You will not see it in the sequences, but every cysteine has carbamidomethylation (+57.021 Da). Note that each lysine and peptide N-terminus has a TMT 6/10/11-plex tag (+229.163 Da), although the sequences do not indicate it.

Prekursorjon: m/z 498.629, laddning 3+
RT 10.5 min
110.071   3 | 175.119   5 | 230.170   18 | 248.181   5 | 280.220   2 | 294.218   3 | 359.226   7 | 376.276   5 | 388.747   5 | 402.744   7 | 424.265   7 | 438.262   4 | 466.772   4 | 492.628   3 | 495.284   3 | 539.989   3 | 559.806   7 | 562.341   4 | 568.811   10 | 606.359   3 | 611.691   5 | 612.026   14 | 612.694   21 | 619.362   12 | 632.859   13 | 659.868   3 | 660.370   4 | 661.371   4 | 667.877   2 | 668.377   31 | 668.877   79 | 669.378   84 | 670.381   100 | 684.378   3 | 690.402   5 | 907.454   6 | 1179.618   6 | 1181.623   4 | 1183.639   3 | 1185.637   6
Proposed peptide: KGCAGGEK (0.90)
Modified residues: only the fixed ones; Molecular formula: C55[13C]12H115N14[15N]3O18S; Calculated mass: 1492.8640 Da; Intensity explained: 16%; Cleavages seen: 6 of 7; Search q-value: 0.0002; Protein match: Heat shock-related 70 kDa protein 2 (HSPA2, P54652); Protein's organism: Homo sapiens; Observed mass: 1492.865 Da; Order not fixed by the main ion series: G2-C3
Peaks accounted for: intact tag (230.170) | b1²⁺ (294.218) | y1 (376.276) | b3²⁺ (402.744) | b4²⁺ (438.262) | b5²⁺ (466.772) | parent-H2O³⁺ (492.628) | b6²⁺ (495.284) | b7²⁺ (559.806) | y3 (562.341) | y4 (619.362) | y5 (690.402) | y7 (907.454)

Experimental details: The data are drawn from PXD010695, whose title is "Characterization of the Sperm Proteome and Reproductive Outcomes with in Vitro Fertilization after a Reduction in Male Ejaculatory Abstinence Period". Derived from Homo sapiens. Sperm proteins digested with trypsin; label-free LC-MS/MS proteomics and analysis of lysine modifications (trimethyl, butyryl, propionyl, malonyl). Conditions of this sample: material: sperm from semen; clinical group: normal. The protein sample was treated with trypsin for digestion. Instrument used: Orbitrap Fusion. Fragmentation used: HCD.